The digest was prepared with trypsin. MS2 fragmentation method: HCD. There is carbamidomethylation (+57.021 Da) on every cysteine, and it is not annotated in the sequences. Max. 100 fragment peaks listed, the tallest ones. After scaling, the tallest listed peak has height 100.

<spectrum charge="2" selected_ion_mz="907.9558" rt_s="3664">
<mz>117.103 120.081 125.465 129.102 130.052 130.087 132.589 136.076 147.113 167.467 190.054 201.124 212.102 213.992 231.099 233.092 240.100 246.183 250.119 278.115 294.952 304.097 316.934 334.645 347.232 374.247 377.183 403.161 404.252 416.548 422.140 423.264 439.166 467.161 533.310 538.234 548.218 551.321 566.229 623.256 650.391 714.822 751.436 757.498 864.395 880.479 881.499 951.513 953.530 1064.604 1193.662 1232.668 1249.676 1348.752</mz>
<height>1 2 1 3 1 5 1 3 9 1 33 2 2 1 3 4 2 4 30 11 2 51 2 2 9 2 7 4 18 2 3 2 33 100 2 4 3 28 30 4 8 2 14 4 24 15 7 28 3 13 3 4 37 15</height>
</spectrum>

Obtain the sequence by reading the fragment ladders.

Precursor m/z = 907.9558, charge = 2+, neutral mass = 1813.897 Da.

y series, C-terminal end first, starting from the mass of water plus a proton (19.018):
y1 147.113: +128.095 = K
y2 246.183: +99.070 = V
y3 347.232: +101.049 = T
y4 404.252: +57.020 = G
y5 551.321: +147.069 = F
y6 650.391: +99.070 = V
y7 751.436: +101.045 = T
y8 880.479: +129.043 = E
y9 951.513: +71.034 = A
y10 1064.604: +113.091 = L/I
y12 1249.676: +185.072 = maybe A + N, or G + Q; order not shown
y13 1348.752: +99.076 = V
Gap between the last y ion and the whole peptide (MH+): 466.15 = a gap, not read here

b ions, from the N-terminus, starting at a proton (1.007):
b1 190.054: +189.047 = M(+15.99) with the terminal +42.01
b2 304.097: +114.043 = N
b3 467.161: +163.064 = Y
b4 566.229: +99.068 = V
b5 623.256: +57.027 = G
b7 864.395: +241.139 = maybe L/I + Q; order not shown

b 623.256 plus y 1064.604 differs from the neutral mass plus two protons by 128.05 = Q

The spectrum matches [Acetyl]-M[Oxidation]NYVGQLAETVFGTVK, whose calculated mass is 1813.892 Da. The ladders do not distinguish L from I.

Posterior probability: 0.99
Peaks accounted for:
120.08,imm(F)
129.10,y1-H2O
130.09,y1-NH3
136.08,imm(Y)
147.11,y1
190.05,b1
201.12,int(TV)
231.10,int(ET)
240.10,b2-CH4SO
246.18,y2
250.12,int(NY-CO)
278.12,int(NY)
304.10,b2
347.23,y3
377.18,int(NYV)
403.16,b3-CH4SO
404.25,y4
439.17,a3
467.16,b3
533.31,y5-H2O
538.23,a4
548.22,b4-H2O
551.32,y5
566.23,b4
623.26,b5
650.39,y6
751.44,y7
864.40,b7
880.48,y8
951.51,y9
1064.60,y10
1232.67,y12-NH3
1249.68,y12
1348.75,y13